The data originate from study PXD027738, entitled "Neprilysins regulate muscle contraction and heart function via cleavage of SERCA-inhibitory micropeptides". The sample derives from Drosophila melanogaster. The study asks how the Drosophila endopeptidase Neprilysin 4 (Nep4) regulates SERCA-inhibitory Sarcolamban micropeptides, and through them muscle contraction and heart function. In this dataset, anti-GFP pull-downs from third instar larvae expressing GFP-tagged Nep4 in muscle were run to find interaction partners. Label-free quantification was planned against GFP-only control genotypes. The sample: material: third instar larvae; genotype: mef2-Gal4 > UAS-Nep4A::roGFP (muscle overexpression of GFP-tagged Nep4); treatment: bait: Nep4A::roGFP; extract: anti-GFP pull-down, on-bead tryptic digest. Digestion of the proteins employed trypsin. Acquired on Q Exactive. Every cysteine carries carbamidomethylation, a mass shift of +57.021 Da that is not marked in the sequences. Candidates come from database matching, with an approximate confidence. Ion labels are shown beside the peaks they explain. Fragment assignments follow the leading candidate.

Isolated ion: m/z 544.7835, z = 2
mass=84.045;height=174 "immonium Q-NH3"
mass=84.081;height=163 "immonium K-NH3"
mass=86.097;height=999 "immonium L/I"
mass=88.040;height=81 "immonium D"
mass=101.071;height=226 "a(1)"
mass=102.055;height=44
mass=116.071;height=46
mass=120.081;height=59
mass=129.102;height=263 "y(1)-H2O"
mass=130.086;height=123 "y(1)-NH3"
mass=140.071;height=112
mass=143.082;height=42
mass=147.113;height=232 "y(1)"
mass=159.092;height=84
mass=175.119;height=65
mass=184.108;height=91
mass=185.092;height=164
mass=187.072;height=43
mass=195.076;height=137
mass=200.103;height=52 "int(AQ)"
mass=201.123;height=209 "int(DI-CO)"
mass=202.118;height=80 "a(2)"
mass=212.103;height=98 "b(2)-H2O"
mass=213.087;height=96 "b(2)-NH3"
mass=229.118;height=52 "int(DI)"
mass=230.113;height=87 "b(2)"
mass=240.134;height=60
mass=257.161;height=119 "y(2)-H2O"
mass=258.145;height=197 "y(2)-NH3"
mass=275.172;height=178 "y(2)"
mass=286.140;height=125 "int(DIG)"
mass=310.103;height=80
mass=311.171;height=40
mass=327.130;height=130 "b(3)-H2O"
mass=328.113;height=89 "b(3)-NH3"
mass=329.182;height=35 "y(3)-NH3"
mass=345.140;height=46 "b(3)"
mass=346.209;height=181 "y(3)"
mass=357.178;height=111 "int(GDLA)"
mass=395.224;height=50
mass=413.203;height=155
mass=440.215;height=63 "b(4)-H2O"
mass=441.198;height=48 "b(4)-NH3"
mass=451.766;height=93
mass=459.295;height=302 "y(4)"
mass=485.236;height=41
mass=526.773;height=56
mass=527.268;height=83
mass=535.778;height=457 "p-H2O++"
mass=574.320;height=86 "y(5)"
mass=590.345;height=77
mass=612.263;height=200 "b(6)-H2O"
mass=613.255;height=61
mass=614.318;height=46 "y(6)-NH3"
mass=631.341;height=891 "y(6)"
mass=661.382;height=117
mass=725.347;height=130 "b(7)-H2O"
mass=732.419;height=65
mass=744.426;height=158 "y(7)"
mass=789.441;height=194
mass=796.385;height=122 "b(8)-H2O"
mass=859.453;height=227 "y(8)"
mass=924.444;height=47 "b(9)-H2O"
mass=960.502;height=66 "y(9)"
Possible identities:
1. QTDIGDLAQK (confidence 0.99)
Calculated mass: 1087.5510 Da | Matched intensity: 77% | Cleavages seen: 9 of 9 | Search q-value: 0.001 | Protein match: RT02919p (TwdlO, Q9VBD8) | Observed mass: 1087.552 Da | Residues the ladder does not order: none